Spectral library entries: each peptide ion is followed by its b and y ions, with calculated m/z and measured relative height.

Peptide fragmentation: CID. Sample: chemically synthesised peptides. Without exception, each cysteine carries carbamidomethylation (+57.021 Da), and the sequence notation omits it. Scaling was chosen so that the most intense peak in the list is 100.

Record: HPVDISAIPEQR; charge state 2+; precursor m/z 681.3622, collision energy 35
<pre>
1224.658  13 y11
1187.605  1 b11
1127.605  100 y10
1059.547  18 b10
1028.537  33 y9
913.510  23 y8
833.452  35 b8
800.426  23 y7
720.367  5 b7
713.394  12 y6
649.330  5 b6
642.357  14 y5
612.833  71 y11^2+
564.306  1 y10^2+
562.298  8 b5
530.277  14 b10^2+
529.273  58 y4
449.214  5 b4
432.220  2 y3
334.187  2 b3
303.178  25 y2
235.119  46 b2
</pre>

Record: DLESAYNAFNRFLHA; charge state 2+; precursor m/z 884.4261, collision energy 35
<pre>
1541.738  71 b13
1539.734  1 y13
1428.654  13 b12
1410.691  5 y12
1323.659  6 y11
1281.586  10 b11
1252.622  16 y10
1125.485  1 b10
1089.559  26 y9
1011.442  2 b9
975.516  17 y8
904.479  19 y7
864.373  8 b8
839.902  100 b14^2+
826.913  37 y14^2+
793.336  2 b7
771.373  4 b13^2+
770.371  12 y13^2+
757.410  14 y6
714.831  3 b12^2+
705.849  27 y12^2+
679.293  4 b6
662.333  5 y11^2+
643.367  10 y5
641.297  9 b11^2+
626.815  7 y10^2+
545.283  2 y9^2+
516.230  3 b5
488.262  2 y8^2+
487.266  4 y4
445.193  1 b4
358.161  2 b3
340.198  3 y3
</pre>

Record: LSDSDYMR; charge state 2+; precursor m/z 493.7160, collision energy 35
<pre>
873.341  34 y7
812.313  5 b7
786.309  100 y6
681.273  3 b6
671.282  30 y5
584.250  13 y4
518.209  10 b5
469.223  15 y3
437.174  5 y7^2+
403.182  5 b4
393.658  2 y6^2+
336.145  1 y5^2+
316.150  7 b3
306.159  5 y2
201.123  29 b2
175.119  9 y1
</pre>

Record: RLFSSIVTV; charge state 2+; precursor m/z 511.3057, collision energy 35
<pre>
904.525  12 b8
865.503  1 y8
803.477  69 b7
752.419  1 y7
704.409  19 b6
605.350  1 y6
591.325  1 b5
518.318  1 y5
504.293  1 b4
452.766  100 b8^2+
431.286  3 y4
417.261  1 b3
402.242  14 b7^2+
352.708  1 b6^2+
318.202  7 y3
296.166  1 b5^2+
270.192  1 b2
219.134  33 y2
</pre>

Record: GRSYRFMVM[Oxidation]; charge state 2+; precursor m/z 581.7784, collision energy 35
<pre>
997.504  43 b8
949.427  21 y7
898.435  2 b7
862.395  4 y6
767.395  6 b6
699.332  2 y5
620.326  5 b5
553.268  18 y8^2+
543.231  9 y4
499.255  100 b8^2+
475.217  6 y7^2+
464.225  5 b4
449.721  20 b7^2+
396.162  6 y3
384.201  4 b6^2+
350.169  12 y5^2+
310.667  8 b5^2+
301.162  4 b3
265.122  13 y2
232.616  1 b4^2+
214.130  9 b2
166.053  11 y1
</pre>

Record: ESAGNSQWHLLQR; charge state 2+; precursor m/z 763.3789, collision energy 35
<pre>
1351.639  22 b12
1309.676  3 y11
1238.639  4 y10
1223.580  19 b11
1181.617  7 y9
1110.496  22 b10
1067.574  35 y8
997.412  25 b9
980.542  33 y7
860.353  44 b8
852.484  62 y6
698.858  75 y12^2+
676.323  8 b12^2+
674.274  22 b7
666.405  100 y5
655.342  57 y11^2+
619.823  62 y10^2+
612.294  10 b11^2+
591.312  19 y9^2+
546.215  2 b6
534.291  17 y8^2+
529.346  56 y4
459.183  6 b5
416.262  38 y3
345.140  1 b4
303.178  20 y2
288.119  8 b3
</pre>

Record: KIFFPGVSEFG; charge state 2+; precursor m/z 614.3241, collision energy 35
<pre>
1152.609  1 b10
1099.546  1 y10
1005.540  44 b9
986.462  4 y9
876.498  8 b8
839.393  58 y8
789.466  74 b7
692.325  97 y7
690.397  1 b6
633.376  3 b5
595.272  3 y6
576.808  64 b10^2+
538.251  2 y5
536.323  100 b4
503.274  9 b9^2+
439.182  28 y4
438.753  1 b8^2+
395.237  1 b7^2+
389.255  30 b3
352.150  1 y3
317.192  1 b5^2+
242.186  1 b2
223.108  24 y2
</pre>

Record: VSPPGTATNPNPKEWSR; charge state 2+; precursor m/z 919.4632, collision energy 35
<pre>
1663.807  1 b16
1651.819  1 y15
1576.775  1 b15
1554.766  2 y14
1457.713  1 y13
1400.692  1 y12
1390.696  1 b14
1299.644  1 y11
1261.654  1 b13
1228.607  2 y10
1133.559  1 b12
1127.559  2 y9
1036.506  1 b11
1013.516  5 y8
922.463  1 b10
832.407  1 b16^2+
826.413  100 y15^2+
825.410  1 b9
802.421  2 y6
777.887  1 y14^2+
729.360  1 y13^2+
711.367  1 b8
705.368  1 y5
700.849  1 y12^2+
650.326  1 y11^2+
631.330  1 b13^2+
610.320  1 b7
577.273  1 y4
539.282  1 b6
507.262  1 y8^2+
448.230  1 y3
438.235  1 b5
381.213  1 b4
284.160  1 b3
262.151  1 y2
</pre>

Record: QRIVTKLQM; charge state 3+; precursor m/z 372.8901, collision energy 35
<pre>
832.496  1 y7
726.462  1 b6
719.412  1 y6
620.344  38 y5
598.367  6 b5
519.296  9 y4
497.319  13 b4
494.802  5 y8^2+
484.306  100 b8^2+
420.277  9 b7^2+
416.752  2 y7^2+
398.251  30 b3
391.201  5 y3
363.735  30 b6^2+
360.210  8 y6^2+
310.675  11 y5^2+
299.687  7 b5^2+
285.167  8 b2
278.117  4 y2
260.152  5 y4^2+
249.163  32 b4^2+
199.629  7 b3^2+
150.058  38 y1
143.087  1 b2^2+
</pre>

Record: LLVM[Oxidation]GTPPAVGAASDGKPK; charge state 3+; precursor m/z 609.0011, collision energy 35
<pre>
1453.736  1 b16
1396.714  1 b15
1281.687  1 b14
1194.655  3 b13
1194.648  3 y13
1123.618  1 b12
1097.595  1 y12
1052.581  1 b11
1000.542  1 y11
995.559  1 b10
929.505  1 y10
896.491  3 b9
856.456  3 y18^2+
839.945  1 b18^2+
830.437  6 y9
825.454  1 b8
799.914  66 y17^2+
791.419  9 b17^2+
773.415  3 y8
750.380  100 y16^2+
728.401  2 b7
702.378  5 y7
676.862  83 y15^2+
648.351  13 y14^2+
631.348  11 b6
631.341  11 y6
597.828  48 y13^2+
549.301  2 y12^2+
544.309  2 y5
530.301  3 b5
500.775  9 y11^2+
473.279  12 b4
465.256  2 y10^2+
429.282  4 y4
415.722  4 y9^2+
387.211  2 y8^2+
372.261  1 y3
351.693  1 y7^2+
326.244  9 b3
316.174  1 y6^2+
244.166  1 y2
227.175  14 b2
215.145  1 y4^2+
</pre>

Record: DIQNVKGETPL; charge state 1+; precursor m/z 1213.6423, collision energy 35
<pre>
1098.615  17 y10
1082.548  4 b10
985.531  100 y9
985.495  100 b9
884.447  60 b8
857.473  8 y8
755.405  13 b7
743.430  6 y7
698.383  2 b6
644.361  28 y6
570.288  64 b5
516.266  1 y5
471.220  17 b4
459.245  1 y4
357.177  2 b3
</pre>

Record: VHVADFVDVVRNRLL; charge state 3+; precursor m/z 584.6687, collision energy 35
<pre>
1351.712  1 b12
1230.732  1 y10
1083.663  1 y9
1081.568  1 b10
984.595  1 y8
982.499  1 b9
883.431  5 b8
869.568  1 y7
826.965  5 y14^2+
770.500  1 y6
768.404  1 b7
754.410  1 b13^2+
708.902  100 y12^2+
676.359  1 b12^2+
673.383  23 y11^2+
671.431  1 y5
669.336  1 b6
619.338  1 b11^2+
615.870  18 y10^2+
542.335  2 y9^2+
541.287  2 b10^2+
522.267  3 b5
515.330  1 y4
492.801  1 y8^2+
491.753  1 b9^2+
442.219  1 b8^2+
435.288  29 y7^2+
407.240  2 b4
401.287  1 y3
385.753  1 y6^2+
336.219  25 y5^2+
336.203  25 b3
258.169  1 y4^2+
245.186  1 y2
237.135  45 b2
204.124  1 b4^2+
201.147  1 y3^2+
</pre>

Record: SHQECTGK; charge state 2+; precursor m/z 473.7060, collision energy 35
<pre>
800.299  3 b7
743.278  4 b6
722.314  93 y6
642.230  1 b5
594.255  25 y5
465.213  100 y4
430.190  59 y7^2+
361.661  3 y6^2+
353.157  8 b3
305.182  1 y3
233.110  2 y4^2+
225.098  68 b2
204.134  5 y2
147.113  7 y1
</pre>